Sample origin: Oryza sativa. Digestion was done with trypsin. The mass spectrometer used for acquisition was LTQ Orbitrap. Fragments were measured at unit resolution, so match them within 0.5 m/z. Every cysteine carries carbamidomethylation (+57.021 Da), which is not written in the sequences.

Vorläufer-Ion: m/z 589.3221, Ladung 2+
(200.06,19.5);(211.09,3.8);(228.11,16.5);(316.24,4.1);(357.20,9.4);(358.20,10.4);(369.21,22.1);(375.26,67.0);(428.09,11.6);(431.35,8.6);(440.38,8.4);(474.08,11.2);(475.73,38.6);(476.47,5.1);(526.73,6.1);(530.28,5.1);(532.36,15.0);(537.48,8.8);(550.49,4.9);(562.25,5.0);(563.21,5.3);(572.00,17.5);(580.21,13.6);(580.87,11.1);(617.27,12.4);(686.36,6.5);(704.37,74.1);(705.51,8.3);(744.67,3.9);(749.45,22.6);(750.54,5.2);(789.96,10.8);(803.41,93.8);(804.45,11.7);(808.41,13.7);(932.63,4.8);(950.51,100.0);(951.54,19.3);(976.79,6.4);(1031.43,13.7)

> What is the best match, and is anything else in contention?
#1 NLFVSSVFHK: very strong

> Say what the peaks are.
a2 200.06
b2-NH3 211.09
b2 228.11
b3-H2O 357.20
b3-NH3 358.20
b3 375.26
y3 431.35
b4 474.08
y8²⁺ 475.73
y4 530.28
y9²⁺ 532.36
precursor-H2O²⁺ 580.21
y5 617.27
y6-H2O 686.36
y6 704.37
y6 iso1 705.51
y7 803.41
y7 iso1 804.45
y8-H2O 932.63
y8 950.51
y8 iso1 951.54
b9 1031.43

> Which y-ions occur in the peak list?
y3, y4, y5, y6, y7, y8 and y9.

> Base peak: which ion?
The peak at m/z 950.51 comes from y8, that is, the last 8 residues (FVSSVFHK), charge 1+.